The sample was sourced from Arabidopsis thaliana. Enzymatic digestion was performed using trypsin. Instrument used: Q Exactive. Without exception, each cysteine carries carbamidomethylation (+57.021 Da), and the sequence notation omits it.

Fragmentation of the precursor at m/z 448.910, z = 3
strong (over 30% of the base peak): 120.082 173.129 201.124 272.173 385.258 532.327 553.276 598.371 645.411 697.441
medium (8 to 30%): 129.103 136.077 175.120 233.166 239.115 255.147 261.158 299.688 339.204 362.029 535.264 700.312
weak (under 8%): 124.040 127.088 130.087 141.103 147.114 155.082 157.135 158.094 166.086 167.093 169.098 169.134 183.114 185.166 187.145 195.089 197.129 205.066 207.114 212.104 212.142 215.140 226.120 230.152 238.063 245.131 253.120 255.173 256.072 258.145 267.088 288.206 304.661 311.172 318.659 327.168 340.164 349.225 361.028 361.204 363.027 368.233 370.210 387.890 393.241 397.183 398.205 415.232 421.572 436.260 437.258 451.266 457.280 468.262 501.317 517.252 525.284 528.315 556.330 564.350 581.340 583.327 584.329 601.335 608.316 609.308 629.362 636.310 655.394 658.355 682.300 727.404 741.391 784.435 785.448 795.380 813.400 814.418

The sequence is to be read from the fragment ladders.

Neutral mass 1343.708 Da (precursor m/z 448.910, 3+).

y series, read from the C-terminus, starting from water plus a proton (19.018):
y1 175.120: +156.102 = R
y2 272.173: +97.053 = P
y3 385.258: +113.085 = L/I
y4 532.327: +147.069 = F
y5 645.411: +113.084 = L/I
Final y -> MH+: 699.30 = residues left unassigned

Take a proton (1.007) as the start and read the b series from the N-terminus:
b2 239.115: +238.108 = a gap that fits H + T (order open)
b3 340.164: +101.049 = T
b4 397.183: +57.019 = G
b? 553.276: +156.093 = a gap that fits R, or G + V (order open)
b? 700.312: +147.036 = M(+15.99)
b? 813.400: +113.088 = L/I

Sequence with mass gaps: [238.108]TG[156.093]M(ox)LFLPR. Read L as L or I.

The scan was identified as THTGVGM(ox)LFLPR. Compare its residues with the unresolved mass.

Gap 238.108 -> TH (238.107)
Gap 156.093 -> VG (156.090)
Peptide mass: 1343.702 Da (calculated).

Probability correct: 0.99
Marked peaks:
120.082  F immonium
158.094  y1-NH3+
175.120  y1+
239.115  b2+
255.147  y2-NH3+
258.145  internal-TGV
272.173  y2+
340.164  b3+
368.233  y3-NH3+
385.258  y3+
397.183  b4+
525.284  a6+
532.327  y4+
535.264  b6-H2O+
553.276  b6+
636.310  b7-CH4SO+
645.411  y5+
682.300  b7-H2O+
700.312  b7+
795.380  b8-H2O+
813.400  b8+